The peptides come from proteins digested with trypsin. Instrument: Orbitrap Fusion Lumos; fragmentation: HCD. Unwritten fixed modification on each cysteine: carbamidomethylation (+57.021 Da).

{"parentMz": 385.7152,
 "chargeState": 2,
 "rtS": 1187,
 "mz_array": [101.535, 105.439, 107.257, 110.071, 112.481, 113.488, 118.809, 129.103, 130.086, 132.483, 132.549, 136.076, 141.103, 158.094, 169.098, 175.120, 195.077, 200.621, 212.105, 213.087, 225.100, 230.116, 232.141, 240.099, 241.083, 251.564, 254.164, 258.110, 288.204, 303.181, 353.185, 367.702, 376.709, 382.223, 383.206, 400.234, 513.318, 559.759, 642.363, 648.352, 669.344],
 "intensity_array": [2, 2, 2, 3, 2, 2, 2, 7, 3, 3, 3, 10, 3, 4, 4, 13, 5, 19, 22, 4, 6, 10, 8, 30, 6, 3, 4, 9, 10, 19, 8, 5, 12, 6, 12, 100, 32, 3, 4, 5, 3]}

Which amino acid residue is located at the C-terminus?
It is arginine (R).

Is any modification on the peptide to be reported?
Nope.

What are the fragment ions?
  175.12 y1 +R
  232.14 y2 +G
  303.18 y3 +A
  400.23 y4 +P
  200.62 y4(2+)
  513.32 y5 +I
  642.36 y6 +E
  258.11 b2 +QE
  158.09 y1-NH3
  382.22 y4-H2O
  383.21 y4-NH3
  240.10 b2-H2O
  241.08 b2-NH3
  353.19 b3-H2O
  230.12 a2
  376.71 parent-H2O(2+)
  141.10 int. PA-CO
  169.10 int. PA

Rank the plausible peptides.
1) QEIPAGR (prob. 99%)

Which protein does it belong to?
Protein TASOR 2 (TASOR2, Q5VWN6), residues 1683 to 1689.

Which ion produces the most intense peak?
m/z: 400.234 | Ion: y4 | Description: the last 4 residues (PAGR), charge 1+